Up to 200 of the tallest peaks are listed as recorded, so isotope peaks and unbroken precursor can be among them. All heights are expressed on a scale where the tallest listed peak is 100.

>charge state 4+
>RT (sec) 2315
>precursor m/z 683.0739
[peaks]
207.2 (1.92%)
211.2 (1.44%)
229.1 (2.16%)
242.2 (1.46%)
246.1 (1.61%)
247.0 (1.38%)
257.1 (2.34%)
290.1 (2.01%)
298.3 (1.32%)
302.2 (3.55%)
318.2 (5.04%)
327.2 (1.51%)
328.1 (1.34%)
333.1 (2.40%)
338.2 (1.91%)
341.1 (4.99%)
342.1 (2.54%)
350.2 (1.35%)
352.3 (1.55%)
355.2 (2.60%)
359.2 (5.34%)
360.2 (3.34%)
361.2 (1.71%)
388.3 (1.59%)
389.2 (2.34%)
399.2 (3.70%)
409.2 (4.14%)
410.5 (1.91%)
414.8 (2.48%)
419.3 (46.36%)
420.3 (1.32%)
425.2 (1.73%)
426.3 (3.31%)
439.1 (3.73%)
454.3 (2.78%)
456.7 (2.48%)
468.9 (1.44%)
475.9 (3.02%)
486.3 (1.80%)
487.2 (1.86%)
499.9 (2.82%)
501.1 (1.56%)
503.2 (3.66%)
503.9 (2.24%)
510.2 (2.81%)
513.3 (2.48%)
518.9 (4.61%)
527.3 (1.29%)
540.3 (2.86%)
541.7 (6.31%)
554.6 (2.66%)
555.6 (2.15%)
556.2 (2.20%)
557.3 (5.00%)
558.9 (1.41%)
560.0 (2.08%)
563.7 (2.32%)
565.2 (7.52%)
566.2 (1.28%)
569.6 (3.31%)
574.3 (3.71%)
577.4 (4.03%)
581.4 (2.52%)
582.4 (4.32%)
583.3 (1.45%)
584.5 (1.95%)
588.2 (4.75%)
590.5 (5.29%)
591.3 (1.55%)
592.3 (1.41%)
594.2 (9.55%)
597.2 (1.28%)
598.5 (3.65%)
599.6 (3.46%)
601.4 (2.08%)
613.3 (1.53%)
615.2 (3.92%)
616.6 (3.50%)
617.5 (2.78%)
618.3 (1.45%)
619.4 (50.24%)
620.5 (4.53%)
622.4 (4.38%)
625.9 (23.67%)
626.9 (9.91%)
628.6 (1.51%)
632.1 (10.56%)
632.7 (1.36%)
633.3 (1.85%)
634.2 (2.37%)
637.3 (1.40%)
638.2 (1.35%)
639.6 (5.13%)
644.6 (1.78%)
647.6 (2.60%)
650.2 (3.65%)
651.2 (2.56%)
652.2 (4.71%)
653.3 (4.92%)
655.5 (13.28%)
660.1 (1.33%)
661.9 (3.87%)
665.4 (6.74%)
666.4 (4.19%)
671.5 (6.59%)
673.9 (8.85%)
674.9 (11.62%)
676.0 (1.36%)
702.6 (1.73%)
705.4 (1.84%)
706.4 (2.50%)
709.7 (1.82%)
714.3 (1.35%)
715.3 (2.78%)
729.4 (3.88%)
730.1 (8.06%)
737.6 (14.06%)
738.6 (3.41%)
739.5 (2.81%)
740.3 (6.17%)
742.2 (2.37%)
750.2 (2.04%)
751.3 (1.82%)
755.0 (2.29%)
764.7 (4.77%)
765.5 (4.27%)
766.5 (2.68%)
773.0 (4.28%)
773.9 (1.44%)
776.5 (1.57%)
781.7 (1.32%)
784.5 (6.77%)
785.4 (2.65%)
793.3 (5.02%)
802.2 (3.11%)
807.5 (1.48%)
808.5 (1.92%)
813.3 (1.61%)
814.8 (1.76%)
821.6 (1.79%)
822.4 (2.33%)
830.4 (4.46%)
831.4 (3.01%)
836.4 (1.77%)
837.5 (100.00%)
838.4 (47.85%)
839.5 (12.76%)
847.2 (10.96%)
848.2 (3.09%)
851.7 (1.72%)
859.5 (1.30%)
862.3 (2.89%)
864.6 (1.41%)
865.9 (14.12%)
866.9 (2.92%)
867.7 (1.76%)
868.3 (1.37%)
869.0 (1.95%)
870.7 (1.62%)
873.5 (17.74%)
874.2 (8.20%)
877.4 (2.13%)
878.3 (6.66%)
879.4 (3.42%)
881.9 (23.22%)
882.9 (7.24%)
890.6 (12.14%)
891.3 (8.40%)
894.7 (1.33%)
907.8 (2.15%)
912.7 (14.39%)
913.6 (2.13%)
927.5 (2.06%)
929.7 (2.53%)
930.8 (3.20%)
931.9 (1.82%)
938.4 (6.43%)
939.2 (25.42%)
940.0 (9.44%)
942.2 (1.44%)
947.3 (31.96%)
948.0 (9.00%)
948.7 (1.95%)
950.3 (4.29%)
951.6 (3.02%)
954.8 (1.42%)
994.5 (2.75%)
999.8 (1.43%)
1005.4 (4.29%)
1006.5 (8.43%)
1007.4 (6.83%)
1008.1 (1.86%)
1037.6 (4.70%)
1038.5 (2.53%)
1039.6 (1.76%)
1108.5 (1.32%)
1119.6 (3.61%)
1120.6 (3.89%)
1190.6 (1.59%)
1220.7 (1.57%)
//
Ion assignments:
419.3 → y7++
510.2 → y4+
577.4 → b5+
594.2 → b17+++
632.1 → b18+++ or b11++
740.3 → y6+
837.5 → y7+
838.4 → y7+ 13C
847.2 → b16++
881.9 → b17-NH3++ or b17-H2O++
890.6 → b17++
947.3 → b18++
Call: KLGYDIAVEHHAGDN[Deamidated]ASLPDDAYEK 85%
Modifications: deamidation on N15 | Formula: C119H177N31O43 | Monoisotopic mass: 2728.2617 Da | Precursor mass error: +1.8 ppm | Cleavages seen: 6 of 24 | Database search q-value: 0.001 | Order not fixed by the main ion series: K1-D5, I6-A16, A22-K25

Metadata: Sample source (organism): Cutibacterium granulosum DSM 20700. Proteolysis was carried out with trypsin. Data were collected with CID fragmentation on Orbitrap Fusion Lumos. Low-resolution MS/MS; allow 0.5 m/z on fragment masses.